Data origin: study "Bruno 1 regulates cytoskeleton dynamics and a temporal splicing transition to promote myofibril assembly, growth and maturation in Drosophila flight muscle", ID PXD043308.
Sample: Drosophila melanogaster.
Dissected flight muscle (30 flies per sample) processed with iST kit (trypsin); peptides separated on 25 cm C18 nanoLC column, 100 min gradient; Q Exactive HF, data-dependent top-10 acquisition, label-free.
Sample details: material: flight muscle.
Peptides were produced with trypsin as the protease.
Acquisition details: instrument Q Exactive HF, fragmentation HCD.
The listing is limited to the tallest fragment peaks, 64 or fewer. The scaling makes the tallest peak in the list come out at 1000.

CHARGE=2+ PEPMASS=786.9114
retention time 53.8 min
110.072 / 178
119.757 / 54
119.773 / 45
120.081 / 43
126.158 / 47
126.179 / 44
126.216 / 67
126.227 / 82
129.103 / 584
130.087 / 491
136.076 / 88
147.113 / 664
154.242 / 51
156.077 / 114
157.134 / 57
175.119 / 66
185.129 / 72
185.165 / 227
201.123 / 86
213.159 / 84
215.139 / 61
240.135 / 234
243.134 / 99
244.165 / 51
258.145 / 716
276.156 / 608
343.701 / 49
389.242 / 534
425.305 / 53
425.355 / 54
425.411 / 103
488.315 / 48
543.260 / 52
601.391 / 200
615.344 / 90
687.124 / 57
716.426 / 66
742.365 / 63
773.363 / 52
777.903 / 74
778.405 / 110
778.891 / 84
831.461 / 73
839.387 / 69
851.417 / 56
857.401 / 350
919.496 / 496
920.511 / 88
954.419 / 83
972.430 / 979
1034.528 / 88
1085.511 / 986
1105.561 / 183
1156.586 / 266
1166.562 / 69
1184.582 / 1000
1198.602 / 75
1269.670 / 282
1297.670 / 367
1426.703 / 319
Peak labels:
mz,ion
147.113,y1 +K
276.156,y2 +E
389.242,y3 +L
488.315,y4 +V
601.391,y5 +L
716.426,y6 +D
831.461,y7 +D
615.344,y10++ +RLE
742.365,b6
857.401,b7 +D
972.430,b8 +D
1085.511,b9 +L
543.260,b9++
1184.582,b10 +V
1297.670,b11 +L
1426.703,b12 +E
129.103,y1-H2O
130.087,y1-NH3
258.145,y2-H2O
839.387,b7-H2O
954.419,b8-H2O
1166.562,b10-H2O
201.123,a2
1156.586,a10
1269.670,a11
777.903,precursor-H2O++
778.405,precursor-NH3++
185.165,internal-LV-CO
213.159,internal-LV
215.139,internal-LE-CO
243.134,internal-LE
Interpretation: EVDRLEDDLVLEK 99%
Modified residues: none
Formula: C67H113N17O26
Intensity explained: 78%
Cleavages seen: 8 of 12
Source protein: Tropomyosin-1, isoforms 9A/A/B (Tm1, P06754)
Protein positions: 306-318